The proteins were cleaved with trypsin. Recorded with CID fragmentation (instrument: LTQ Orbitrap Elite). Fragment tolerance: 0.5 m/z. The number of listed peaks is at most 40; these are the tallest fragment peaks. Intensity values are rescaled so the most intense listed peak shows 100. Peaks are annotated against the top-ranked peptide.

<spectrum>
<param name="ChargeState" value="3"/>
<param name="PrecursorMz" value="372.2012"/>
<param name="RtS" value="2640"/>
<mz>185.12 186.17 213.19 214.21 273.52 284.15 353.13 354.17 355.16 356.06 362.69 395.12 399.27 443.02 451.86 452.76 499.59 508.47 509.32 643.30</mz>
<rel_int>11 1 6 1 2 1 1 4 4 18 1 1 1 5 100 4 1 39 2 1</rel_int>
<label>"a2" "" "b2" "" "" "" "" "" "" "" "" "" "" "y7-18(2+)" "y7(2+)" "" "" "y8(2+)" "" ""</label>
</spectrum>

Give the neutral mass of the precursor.
Computed: 1113.582 Da. Method: (m/z − 1.00728) × 3.

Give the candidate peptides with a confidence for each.
VLLNEFDHK - 99%